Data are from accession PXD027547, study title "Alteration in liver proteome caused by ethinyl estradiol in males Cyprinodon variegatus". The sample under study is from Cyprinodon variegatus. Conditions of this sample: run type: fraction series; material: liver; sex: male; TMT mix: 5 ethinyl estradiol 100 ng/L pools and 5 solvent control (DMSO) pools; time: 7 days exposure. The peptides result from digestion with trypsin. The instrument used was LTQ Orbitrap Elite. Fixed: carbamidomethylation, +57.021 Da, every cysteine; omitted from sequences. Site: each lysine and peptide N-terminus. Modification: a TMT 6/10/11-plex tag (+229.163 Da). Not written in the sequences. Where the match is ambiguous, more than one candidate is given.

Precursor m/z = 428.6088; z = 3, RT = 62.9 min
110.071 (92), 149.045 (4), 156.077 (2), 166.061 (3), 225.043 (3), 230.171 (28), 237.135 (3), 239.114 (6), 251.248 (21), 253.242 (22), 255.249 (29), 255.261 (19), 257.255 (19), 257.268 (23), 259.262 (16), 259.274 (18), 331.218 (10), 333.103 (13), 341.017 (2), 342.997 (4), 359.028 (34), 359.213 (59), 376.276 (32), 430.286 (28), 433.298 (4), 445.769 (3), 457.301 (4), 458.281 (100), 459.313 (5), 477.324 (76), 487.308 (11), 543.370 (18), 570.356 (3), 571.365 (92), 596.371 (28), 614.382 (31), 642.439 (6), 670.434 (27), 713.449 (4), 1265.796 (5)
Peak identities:
376.276  y1
477.324  y2
614.382  y3
713.449  y4
359.213  b1
458.281  b2
571.365  b3
670.434  b4
459.313  y2-H2O
596.371  y3-H2O
445.769  b6-H2O 2+
331.218  a1
430.286  a2
543.370  a3
642.439  a4
237.135  int. VH
239.114  int. HT
110.071  imm(H)
230.171  cleaved tag
Leading candidate: EVLVHTK
ID confidence: firm
Modifications: only the fixed ones; Mass error: +2.4 ppm; Matched intensity: 72%; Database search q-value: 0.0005; Taxon: Cyprinodon variegatus; Measured neutral mass: 1282.805 Da; Residues the ladder does not order: none